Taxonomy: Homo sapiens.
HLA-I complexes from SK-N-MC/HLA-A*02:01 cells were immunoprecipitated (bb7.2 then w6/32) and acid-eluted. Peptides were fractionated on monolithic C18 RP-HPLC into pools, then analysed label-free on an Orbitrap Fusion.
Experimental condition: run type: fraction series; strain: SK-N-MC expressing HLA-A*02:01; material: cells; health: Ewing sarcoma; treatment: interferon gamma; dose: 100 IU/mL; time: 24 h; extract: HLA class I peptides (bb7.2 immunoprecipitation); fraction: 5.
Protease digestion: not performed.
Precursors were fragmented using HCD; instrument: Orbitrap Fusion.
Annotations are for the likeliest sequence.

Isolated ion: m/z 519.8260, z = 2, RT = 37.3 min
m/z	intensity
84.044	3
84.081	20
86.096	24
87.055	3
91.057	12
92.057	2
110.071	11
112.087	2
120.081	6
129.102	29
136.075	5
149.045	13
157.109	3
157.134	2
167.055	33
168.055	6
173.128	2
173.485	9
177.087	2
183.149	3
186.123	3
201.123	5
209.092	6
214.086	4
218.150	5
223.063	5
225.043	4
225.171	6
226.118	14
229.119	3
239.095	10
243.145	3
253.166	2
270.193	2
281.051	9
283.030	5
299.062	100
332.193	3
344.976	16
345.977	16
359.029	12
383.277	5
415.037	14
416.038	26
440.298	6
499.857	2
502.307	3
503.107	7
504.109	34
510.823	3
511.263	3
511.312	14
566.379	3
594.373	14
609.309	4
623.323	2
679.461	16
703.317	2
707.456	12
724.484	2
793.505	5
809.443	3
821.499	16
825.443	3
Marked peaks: 218.150 (y2); 332.193 (y3); 270.193 (b2); 383.277 (b3); 440.298 (b4); 594.373 (b6); 707.456 (b7); 821.499 (b8); 201.123 (y2-NH3); 253.166 (b2-NH3); 566.379 (a6); 679.461 (a7); 793.505 (a8); 510.823 (prec-H2O++); 511.312 (prec-NH3++); 84.081 (immonium K-NH3); 86.096 (immonium L/I); 87.055 (immonium N); 112.087 (immonium R-NH3)
Interpretation: RILGPGLNKA (99%)
Modifications: none
Elemental formula: C46H83N15O12
Theoretical neutral mass: 1037.6346 Da
Precursor mass error: +2.8 ppm
Matched intensity: 26%
Bond coverage: 6 of 9
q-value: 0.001
Source protein: Large ribosomal subunit protein uL1 (RPL10A, P62906)
Taxon: Homo sapiens
Measured neutral mass: 1037.637 Da
Stretches of unproven order: R1-I2, P5-G6, K9-A10